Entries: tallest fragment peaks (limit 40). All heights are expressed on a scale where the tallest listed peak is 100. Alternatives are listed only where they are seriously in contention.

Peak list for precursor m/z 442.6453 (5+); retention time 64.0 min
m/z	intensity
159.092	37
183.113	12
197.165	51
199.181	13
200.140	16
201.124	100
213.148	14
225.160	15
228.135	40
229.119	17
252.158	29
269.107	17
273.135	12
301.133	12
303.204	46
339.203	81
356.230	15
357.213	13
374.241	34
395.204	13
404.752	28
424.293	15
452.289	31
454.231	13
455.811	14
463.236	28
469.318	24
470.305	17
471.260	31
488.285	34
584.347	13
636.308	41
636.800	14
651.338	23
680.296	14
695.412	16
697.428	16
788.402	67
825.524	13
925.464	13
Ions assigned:
303.20,y3 +GVK
374.24,y4 +A
488.29,y5 +N
651.34,y6 +Y
788.40,y7 +H
925.46,y8 +H
463.24,y8(2+)
636.31,y11(2+) +SQM
356.23,b3 +KLN
469.32,b4 +I
825.52,b7 +KDL
357.21,y4-NH3
471.26,y5-NH3
225.16,b2-NH3
339.20,b3-NH3
452.29,b4-NH3
695.41,b6-NH3
404.75,b7-NH3(2+)
183.11,internal LS-H2O
200.14,internal LN-CO
201.12,internal LS
228.14,internal LN
229.12,internal DL
269.11,internal MH
273.14,internal HY-CO
301.13,internal HY
First choice: KLNIKDLLSQMHHYNAGVK, probability 99%
Mods: none; Elemental formula: C98H161N29O27S; Matched intensity: 74%; Organism: Homo sapiens

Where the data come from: This sample is of Homo sapiens origin. Recorded for this sample: material: cultured colon cancer cells; method: Q Exactive LC-MS/MS. Proteins were proteolysed with trypsin. The spectra were recorded with HCD fragmentation.